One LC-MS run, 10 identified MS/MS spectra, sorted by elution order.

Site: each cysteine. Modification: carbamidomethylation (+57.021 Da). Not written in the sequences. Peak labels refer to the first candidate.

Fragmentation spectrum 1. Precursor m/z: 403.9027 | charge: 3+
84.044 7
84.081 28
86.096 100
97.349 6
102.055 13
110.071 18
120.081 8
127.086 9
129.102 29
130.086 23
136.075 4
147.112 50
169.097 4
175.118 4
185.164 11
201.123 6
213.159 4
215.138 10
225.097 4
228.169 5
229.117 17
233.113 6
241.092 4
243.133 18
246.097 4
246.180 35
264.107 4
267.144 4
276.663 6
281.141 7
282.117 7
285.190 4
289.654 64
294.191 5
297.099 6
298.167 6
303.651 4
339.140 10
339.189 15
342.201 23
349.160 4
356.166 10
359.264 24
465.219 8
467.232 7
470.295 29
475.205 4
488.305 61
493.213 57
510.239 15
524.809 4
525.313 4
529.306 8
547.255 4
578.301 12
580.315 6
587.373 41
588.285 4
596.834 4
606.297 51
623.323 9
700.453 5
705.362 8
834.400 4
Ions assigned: y1 at 147.112; y2 at 246.180; y3 at 359.264; y4 at 488.305; y5 at 587.373; y5^2 at 294.191; y6 at 700.453; b3 at 282.117; b4 at 339.140; b5 at 510.239; b6 at 623.323; y1-H2O at 129.102; y1-NH3 at 130.086; y2-H2O at 228.169; y4-H2O at 470.295; y9-NH3^2 at 524.809; b3-H2O at 264.107; b5-NH3 at 493.213; b6-NH3 at 606.297; b6-NH3^2 at 303.651; b7-NH3 at 705.362; b8-NH3 at 834.400; IV-CO internal at 185.164; VE-CO internal at 201.123; IV internal at 213.159; EL-CO internal at 215.138; SH internal at 225.097; VE internal at 229.117; EL internal at 243.133; K[Carbamyl]I internal at 285.190; IVE internal at 342.201; imm. E-H2O at 84.044; imm. K-NH3 at 84.081; imm. L/I at 86.096; imm. E at 102.055; imm. H at 110.071; y9-NH3^2 iso1 at 525.313
First choice: GSHGK[Carbamyl]IVELVK, fairly high, 90%
Calculated mass: 1208.6877 Da
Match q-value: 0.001

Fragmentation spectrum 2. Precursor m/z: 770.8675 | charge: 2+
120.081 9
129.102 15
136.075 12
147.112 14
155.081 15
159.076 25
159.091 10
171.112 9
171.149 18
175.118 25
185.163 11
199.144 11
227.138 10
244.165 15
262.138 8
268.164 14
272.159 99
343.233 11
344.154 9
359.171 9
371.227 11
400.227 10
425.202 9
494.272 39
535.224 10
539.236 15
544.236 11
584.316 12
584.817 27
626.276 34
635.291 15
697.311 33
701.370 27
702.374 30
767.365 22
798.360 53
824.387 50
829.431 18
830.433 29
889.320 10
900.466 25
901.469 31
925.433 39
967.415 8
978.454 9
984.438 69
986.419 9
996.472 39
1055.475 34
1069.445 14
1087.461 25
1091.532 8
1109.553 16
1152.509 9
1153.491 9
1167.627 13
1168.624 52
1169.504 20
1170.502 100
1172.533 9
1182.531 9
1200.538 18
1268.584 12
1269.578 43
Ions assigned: y1 at 147.112; y2 at 262.138; y3 at 425.202; y5 at 626.276; y6 at 697.311; y7 at 798.360; y8 at 984.438; y9 at 1055.475; y10 at 1170.502; y11 at 1269.578; y11^2 at 635.291; b2 at 159.076; b3 at 272.159; b4 at 371.227; y1-H2O at 129.102; y8-NH3 at 967.415; a3 at 244.165; a4 at 343.233; GI internal at 171.112; AWT internal at 359.171; imm. Y at 136.075; imm. W at 159.091
First choice: TGIVN[Deamidated]AWTASNYDK, high, 99%
Calculated mass: 1539.7205 Da
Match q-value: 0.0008

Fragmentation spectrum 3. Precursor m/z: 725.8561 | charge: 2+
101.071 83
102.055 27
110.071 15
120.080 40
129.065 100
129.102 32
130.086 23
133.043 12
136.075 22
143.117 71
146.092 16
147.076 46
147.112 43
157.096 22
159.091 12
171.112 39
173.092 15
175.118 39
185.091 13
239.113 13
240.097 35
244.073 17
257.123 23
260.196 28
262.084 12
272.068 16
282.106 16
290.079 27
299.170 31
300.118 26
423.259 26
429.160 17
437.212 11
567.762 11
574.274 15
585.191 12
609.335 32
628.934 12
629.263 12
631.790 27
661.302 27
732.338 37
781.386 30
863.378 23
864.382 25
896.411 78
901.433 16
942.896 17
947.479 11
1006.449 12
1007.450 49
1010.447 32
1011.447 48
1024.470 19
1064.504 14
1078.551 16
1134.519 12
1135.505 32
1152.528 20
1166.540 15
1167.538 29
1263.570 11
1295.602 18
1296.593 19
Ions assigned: y1 at 147.112; y2 at 260.196; y3 at 423.259; y4 at 609.335; y6 at 781.386; y7 at 896.411; y8 at 1024.470; y9 at 1152.528; b2 at 171.112; b3 at 299.170; y1-H2O at 129.102; y1-NH3 at 130.086; y8-NH3 at 1007.450; y9-H2O at 1134.519; y9-NH3 at 1135.505; y9-H2O^2 at 567.762; y10-NH3 at 1263.570; y10-H2O^2 at 631.790; a2 at 143.117; imm. Q at 101.071; imm. Y at 136.075; imm. W at 159.091
First choice: GLQQQN[Deamidated]GDWYLK, fairly high, 90%
Calculated mass: 1449.6888 Da
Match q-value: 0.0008

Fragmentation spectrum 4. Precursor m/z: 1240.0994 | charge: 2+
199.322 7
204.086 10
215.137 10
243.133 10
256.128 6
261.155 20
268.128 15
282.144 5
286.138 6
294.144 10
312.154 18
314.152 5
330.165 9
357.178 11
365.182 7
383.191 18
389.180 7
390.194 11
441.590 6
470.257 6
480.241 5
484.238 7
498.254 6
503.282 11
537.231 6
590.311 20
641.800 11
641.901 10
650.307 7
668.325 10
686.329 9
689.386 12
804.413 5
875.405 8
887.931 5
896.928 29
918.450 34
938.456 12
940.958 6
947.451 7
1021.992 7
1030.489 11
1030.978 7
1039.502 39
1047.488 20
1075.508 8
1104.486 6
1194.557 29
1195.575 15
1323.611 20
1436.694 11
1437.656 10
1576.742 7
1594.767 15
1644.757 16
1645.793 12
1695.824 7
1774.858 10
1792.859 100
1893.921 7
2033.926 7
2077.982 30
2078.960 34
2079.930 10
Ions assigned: y3 at 261.155; y4 at 390.194; y5 at 503.282; y6 at 590.311; y7 at 689.386; y8 at 804.413; y10 at 918.450; y11 at 1047.488; y12 at 1194.557; y13 at 1323.611; y14 at 1436.694; y16 at 1594.767; y17 at 1695.824; y18 at 1792.859; y18^2 at 896.928; y19 at 1893.921; y19^2 at 947.451; y21 at 2077.982; y21^2 at 1039.502; b2 at 243.133; b3 at 330.165; b5 at 498.254; b7 at 686.329; y11-NH3 at 1030.489; y16-H2O at 1576.742; y18-H2O at 1774.858; y18-H2O^2 at 887.931; y19-H2O^2 at 938.456; y21-NH3^2 at 1030.978; b3-H2O at 312.154; b4-H2O at 383.191; b5-H2O at 480.241; b7-H2O at 668.325; a2 at 215.137; a5 at 470.257; SAP internal at 256.128; PST-H2O internal at 268.128; PST internal at 286.138; APST internal at 357.178; PSTPT internal at 484.238
First choice: ELSAPSTPTGTLEFEGGDVSLEGGK as its M+1 isotope, high, 99%
Calculated mass: 2477.1809 Da
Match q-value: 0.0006

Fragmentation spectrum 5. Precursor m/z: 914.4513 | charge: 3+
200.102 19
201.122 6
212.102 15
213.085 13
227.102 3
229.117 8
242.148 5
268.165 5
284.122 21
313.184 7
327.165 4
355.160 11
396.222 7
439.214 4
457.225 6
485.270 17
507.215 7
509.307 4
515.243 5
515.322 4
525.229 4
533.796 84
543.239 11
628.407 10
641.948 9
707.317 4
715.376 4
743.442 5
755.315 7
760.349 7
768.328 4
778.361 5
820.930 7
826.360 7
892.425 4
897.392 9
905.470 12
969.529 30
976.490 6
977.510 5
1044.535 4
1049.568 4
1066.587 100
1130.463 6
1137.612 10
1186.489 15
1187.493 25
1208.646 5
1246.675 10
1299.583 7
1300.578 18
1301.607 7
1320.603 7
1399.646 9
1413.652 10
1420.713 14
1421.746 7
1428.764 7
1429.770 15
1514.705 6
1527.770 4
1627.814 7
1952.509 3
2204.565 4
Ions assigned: y4 at 515.322; y5 at 628.407; y6 at 743.442; y8 at 969.529; y8^2 at 485.270; y9 at 1066.587; y9^2 at 533.796; y10 at 1137.612; y11 at 1208.646; y13 at 1420.713; b2 at 229.117; b4 at 457.225; b6 at 707.317; b7 at 778.361; b13 at 1320.603; y9-NH3 at 1049.568; b4-H2O at 439.214; b7-H2O at 760.349; b14-H2O at 1399.646; a2 at 201.122; PD internal at 213.085; PE internal at 227.102; APD internal at 284.122; APDA internal at 355.160; PTTN[Deamidated]GA internal at 543.239
First choice: EVLDYSAPTTN[Deamidated]GAPDAAPPEDINLIR as its M+1 isotope, fairly high, 90%
Calculated mass: 2739.3239 Da

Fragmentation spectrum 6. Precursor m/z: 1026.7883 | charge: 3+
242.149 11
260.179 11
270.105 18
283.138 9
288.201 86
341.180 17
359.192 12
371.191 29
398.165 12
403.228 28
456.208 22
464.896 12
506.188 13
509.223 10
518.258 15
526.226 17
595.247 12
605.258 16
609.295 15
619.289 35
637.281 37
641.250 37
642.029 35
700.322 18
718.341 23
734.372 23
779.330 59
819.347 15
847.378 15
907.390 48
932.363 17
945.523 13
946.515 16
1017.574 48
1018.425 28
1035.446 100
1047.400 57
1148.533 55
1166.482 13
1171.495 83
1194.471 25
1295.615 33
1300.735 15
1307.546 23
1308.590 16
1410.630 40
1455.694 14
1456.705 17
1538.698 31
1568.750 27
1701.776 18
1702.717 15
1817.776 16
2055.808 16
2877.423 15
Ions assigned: y2 at 288.201; y3 at 403.228; y4 at 518.258; y6 at 779.330; y7 at 907.390; y8 at 1035.446; y9 at 1148.533; y10 at 1295.615; y11 at 1410.630; y12 at 1538.698; y13 at 1701.776; y20^2 at 1171.495; b6 at 637.281; y8-NH3 at 1018.425; y8-H2O^2 at 509.223; b5-H2O at 506.188; b7-H2O at 718.341; IQ internal at 242.149; PGD internal at 270.105; GSTI internal at 359.192; PGDQ internal at 398.165; PGDQGA internal at 526.226
First choice: YDGSTIVPGDQGADYQDFIQQCTDDIR as its M+1 isotope, high, 99%
Calculated mass: 3076.3356 Da
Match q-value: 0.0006

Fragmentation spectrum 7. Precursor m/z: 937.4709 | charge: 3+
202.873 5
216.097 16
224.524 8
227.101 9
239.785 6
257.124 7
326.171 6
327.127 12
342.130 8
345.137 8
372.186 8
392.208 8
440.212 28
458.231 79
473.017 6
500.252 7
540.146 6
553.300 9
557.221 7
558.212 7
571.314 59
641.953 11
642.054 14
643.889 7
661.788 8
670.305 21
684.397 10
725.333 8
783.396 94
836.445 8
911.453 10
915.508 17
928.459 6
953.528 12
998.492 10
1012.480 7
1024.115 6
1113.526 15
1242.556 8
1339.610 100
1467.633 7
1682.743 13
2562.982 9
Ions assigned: y7 at 783.396; y7^2 at 392.208; y8 at 911.453; y9 at 998.492; y10 at 1113.526; y11 at 1242.556; y12 at 1339.610; y12^2 at 670.305; y15 at 1682.743; b4 at 345.137; b5 at 458.231; b6 at 571.314; b7 at 684.397; y12-NH3^2 at 661.788; y13-H2O^2 at 725.333; b4-H2O at 327.127; b5-H2O at 440.212; b6-H2O at 553.300; b10-H2O at 953.528; a3 at 216.097; PE internal at 227.101; QQ internal at 257.124; PDL internal at 326.171; PED internal at 342.130; GVSQ internal at 372.186; PEDSQ internal at 557.221
First choice: DGATLILSTVGVSQQPEDSQPDLPGER as its M+1 isotope, fairly high, 90%
Calculated mass: 2808.3777 Da
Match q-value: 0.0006

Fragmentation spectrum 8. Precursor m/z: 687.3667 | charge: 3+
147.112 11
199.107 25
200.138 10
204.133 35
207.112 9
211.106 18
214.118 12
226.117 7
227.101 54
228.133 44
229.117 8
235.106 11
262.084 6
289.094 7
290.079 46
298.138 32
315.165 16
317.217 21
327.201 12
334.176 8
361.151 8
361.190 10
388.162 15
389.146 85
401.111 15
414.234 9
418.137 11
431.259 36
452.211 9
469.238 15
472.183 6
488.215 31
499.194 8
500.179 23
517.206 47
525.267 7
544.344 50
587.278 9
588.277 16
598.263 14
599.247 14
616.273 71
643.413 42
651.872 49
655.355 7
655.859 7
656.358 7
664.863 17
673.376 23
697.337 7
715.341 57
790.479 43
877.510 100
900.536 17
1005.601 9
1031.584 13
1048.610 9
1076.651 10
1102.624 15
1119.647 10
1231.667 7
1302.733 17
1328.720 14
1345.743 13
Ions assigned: y1 at 147.112; y2 at 204.133; y3 at 317.217; y4 at 431.259; y5 at 544.344; y6 at 643.413; y7 at 790.479; y8 at 877.510; y9 at 1048.610; y10 at 1119.647; y12 at 1345.743; y12^2 at 673.376; b2 at 228.133; b3 at 388.162; b4 at 517.206; b5 at 616.273; b6 at 715.341; y4-NH3 at 414.234; y9-NH3 at 1031.584; y10-NH3 at 1102.624; y11-NH3 at 1231.667; y12-NH3 at 1328.720; y12-NH3^2 at 664.863; b2-NH3 at 211.106; b4-H2O at 499.194; b4-NH3 at 500.179; b5-H2O at 598.263; b5-NH3 at 599.247; b6-H2O at 697.337; a2 at 200.138; a5 at 588.277; PE-CO internal at 199.107; SF-CO internal at 207.112; PE internal at 227.101; EV internal at 229.117; SF internal at 235.106; CE-CO internal at 262.084; QC internal at 289.094; CE internal at 290.079; PEA internal at 298.138; VLN internal at 327.201; SFV internal at 334.176; CEV internal at 389.146; QCE internal at 418.137; PEAK[Carbamyl] internal at 469.238; CEVV internal at 488.215
First choice: VQCEVVPEAK[Carbamyl]SFVLNLGK, fairly high, 90%
Calculated mass: 2059.0772 Da
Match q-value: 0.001

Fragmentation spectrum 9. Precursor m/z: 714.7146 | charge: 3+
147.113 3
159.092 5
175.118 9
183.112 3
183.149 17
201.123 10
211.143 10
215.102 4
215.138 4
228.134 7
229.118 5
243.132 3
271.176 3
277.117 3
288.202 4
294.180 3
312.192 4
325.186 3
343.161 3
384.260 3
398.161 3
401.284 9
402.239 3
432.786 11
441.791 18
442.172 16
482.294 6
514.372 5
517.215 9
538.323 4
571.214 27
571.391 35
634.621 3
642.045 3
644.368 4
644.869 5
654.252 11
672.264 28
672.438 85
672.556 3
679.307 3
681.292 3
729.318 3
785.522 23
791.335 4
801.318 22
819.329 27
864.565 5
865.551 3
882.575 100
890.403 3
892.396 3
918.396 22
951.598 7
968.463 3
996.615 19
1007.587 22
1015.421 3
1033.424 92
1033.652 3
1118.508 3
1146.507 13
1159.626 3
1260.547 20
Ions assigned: y1 at 175.118; y2 at 288.202; y3 at 401.284; y4 at 514.372; y5 at 571.391; y6 at 672.438; y7 at 785.522; y8 at 882.575; y8^2 at 441.791; y9 at 996.615; b3 at 442.172; b4 at 571.214; b5 at 672.264; b6 at 819.329; b7 at 918.396; b8 at 1033.424; b8^2 at 517.215; b9 at 1146.507; b10 at 1260.547; b11^2 at 679.307; y2-NH3 at 271.176; y3-NH3 at 384.260; y8-H2O at 864.565; y8-NH3 at 865.551; y8-H2O^2 at 432.786; b5-H2O at 654.252; b6-H2O at 801.318; b8-H2O at 1015.421; a2 at 277.117; a6 at 791.335; a7 at 890.403; a9 at 1118.508; PL-CO internal at 183.149; DI-CO internal at 201.123; PL internal at 211.143; VD internal at 215.102; LT internal at 215.138; IN internal at 228.134; DI internal at 229.118; PLT-H2O internal at 294.180; PLT internal at 312.192; INP internal at 325.186; DIN internal at 343.161; PLTGI internal at 482.294
First choice: [Delta:H(2)C(2)]-DYHETFVDINPLTGIILR, fairly high, 85%
Calculated mass: 2141.1157 Da
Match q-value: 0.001

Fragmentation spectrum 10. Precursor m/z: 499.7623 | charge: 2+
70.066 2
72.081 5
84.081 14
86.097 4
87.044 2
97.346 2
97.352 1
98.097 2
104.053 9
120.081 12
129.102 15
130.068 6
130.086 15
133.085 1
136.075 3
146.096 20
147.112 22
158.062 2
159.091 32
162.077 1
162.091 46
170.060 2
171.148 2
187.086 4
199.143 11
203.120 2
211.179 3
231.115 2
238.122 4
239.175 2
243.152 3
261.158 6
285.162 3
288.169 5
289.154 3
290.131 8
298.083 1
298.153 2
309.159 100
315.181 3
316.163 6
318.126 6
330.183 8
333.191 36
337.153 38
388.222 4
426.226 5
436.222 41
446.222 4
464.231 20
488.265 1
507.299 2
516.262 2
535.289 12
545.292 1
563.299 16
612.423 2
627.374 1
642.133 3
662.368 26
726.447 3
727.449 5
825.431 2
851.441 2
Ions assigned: y1 at 147.112; y2 at 333.191; y3 at 464.231; y4 at 563.299; y5 at 662.368; y6 at 825.431; b2 at 337.153; b3 at 436.222; b4 at 535.289; y1-H2O at 129.102; y1-NH3 at 130.086; y2-H2O at 315.181; y2-NH3 at 316.163; y3-H2O at 446.222; y4-H2O at 545.292; a1 at 146.096; a2 at 309.159; VV-CO internal at 171.148; VV internal at 199.143; VM-CO internal at 203.120; VM internal at 231.115; MW-CO internal at 290.131; MW internal at 318.126; VVM internal at 330.183; VVMW internal at 516.262; imm. V at 72.081; imm. K-NH3 at 84.081; imm. M at 104.053; imm. F at 120.081; imm. Y at 136.075; imm. W at 159.091
First choice: [Delta:H(2)C(2)]-FYVVMWK, fairly high, 85%
Calculated mass: 997.5095 Da
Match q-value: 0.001

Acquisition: Biological source: Canis lupus lupus. Sample details: material: periodontal ligament stem cells. Proteins were digested with trypsin. Spectra from Q Exactive.